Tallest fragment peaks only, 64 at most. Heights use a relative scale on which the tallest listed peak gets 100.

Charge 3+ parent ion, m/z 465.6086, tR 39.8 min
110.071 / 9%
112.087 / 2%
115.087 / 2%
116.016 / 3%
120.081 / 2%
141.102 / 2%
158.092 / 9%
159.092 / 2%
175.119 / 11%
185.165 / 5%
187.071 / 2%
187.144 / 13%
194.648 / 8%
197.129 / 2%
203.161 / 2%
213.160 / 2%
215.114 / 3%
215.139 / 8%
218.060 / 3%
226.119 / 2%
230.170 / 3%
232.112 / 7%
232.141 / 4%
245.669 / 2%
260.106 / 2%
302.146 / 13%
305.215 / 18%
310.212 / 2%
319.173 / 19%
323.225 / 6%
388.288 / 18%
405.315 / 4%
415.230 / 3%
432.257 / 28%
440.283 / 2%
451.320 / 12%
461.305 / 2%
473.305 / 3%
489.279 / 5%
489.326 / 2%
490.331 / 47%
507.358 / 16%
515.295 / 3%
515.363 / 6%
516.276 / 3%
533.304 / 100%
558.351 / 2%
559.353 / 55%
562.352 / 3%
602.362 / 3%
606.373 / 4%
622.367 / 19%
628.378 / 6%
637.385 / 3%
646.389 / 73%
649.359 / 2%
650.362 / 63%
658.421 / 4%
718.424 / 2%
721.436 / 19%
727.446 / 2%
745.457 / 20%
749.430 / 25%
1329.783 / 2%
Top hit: K[TMTpro]GC[Carbamidomethyl]VITISGR [90%]; alternatively [TMTpro]-KGC[Carbamidomethyl]VITISGR [5%]
These differ only in where the modification sits.
Elemental formula: C53[13C]7H108N16[15N]2O17S | Monoisotopic mass: 1393.8036 Da | Mass error: +0.3 ppm | Intensity explained: 74% | Source protein: Cytosolic acyl coenzyme A thioester hydrolase (Acot7, Q64559) | Residues: 287-296
Fragment ions under the best match:
112.09,immonium R-17
158.09,y1-17
175.12,y1
185.17,int. VI-28
187.14,int. IT-28
197.13,int. IT-18
213.16,int. VI
215.11,y2-17
215.14,int. IT
218.06,int. GC[Carbamidomethyl]
232.11,int. C[Carbamidomethyl]V-28
232.14,y2
245.67,b2^2+
260.11,int. C[Carbamidomethyl]V
302.15,y3-17
305.22,tag ion
319.17,y3
405.32,a1
415.23,y4-17
432.26,y4
473.31,b2-17
490.33,b2
515.30,y5-18
516.28,y5-17
533.30,y5
622.37,a3
628.38,y6-18
646.39,y6
650.36,b3
721.44,a4
727.45,y7-18
745.46,y7
749.43,b4

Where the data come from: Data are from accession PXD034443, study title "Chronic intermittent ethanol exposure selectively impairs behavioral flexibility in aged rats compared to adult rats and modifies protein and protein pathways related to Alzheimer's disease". The sample comes from Rattus norvegicus. The sample: material: hippocampus; time: young adult (8 weeks old at start); tmt mix: ethanol gavage and water gavage rats; fraction: 4. The proteins had been digested by trypsin. Tandem mass spectra were obtained on Q Exactive HF.